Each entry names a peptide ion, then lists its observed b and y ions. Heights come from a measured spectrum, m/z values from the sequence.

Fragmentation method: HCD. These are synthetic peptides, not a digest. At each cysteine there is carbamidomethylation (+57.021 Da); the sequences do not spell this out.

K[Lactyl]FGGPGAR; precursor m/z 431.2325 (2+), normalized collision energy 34
514.273/100 y6
661.342/55 y7
175.119/15 y1
457.252/9 y5
400.230/8 y4
405.213/4 b3
348.192/2 b2
229.130/2 y5++
303.178/1 y3
246.156/1 y2
616.309/1 b6
200.619/1 y4++

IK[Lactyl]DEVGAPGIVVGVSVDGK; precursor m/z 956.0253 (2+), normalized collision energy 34
1126.647/100 y12
661.352/58 y7
314.207/54 b2
505.262/49 y5
429.234/46 b3
760.420/39 y8
1052.562/34 b10
1254.705/34 y14
859.488/31 y9
319.161/29 y3
147.113/29 y1
204.134/23 y2
604.330/22 y6
558.277/21 b4
418.230/10 y4
1353.774/9 y15
1197.684/6 y13

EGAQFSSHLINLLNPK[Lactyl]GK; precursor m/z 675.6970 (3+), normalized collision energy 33
501.303/100 y4
615.346/47 y5
728.430/30 y6
955.557/30 y8
1068.641/20 y9
187.071/13 b2
204.134/12 y2
841.514/12 y7
820.462/11 y14++
1181.725/10 y10
404.250/9 y3
147.113/6 y1
659.896/6 y11++
251.155/6 y4++
957.442/4 b9
1184.569/4 b11
884.491/4 y15++
258.108/4 b3
746.928/3 y13++
1297.654/3 b12
592.788/3 b11++
478.282/2 y8++

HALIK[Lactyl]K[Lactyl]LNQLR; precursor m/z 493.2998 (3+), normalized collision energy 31
530.305/100 y4
643.389/75 y5
175.119/30 y1
435.271/25 b4
209.103/25 b2
322.187/22 b3
635.388/21 b5
635.398/21 y9++
835.504/19 b6
843.505/19 y6
288.203/18 y2
416.262/13 y3
418.255/7 b6++
265.656/3 y4++
595.848/2 b9++
948.588/1 b7
208.634/1 y3++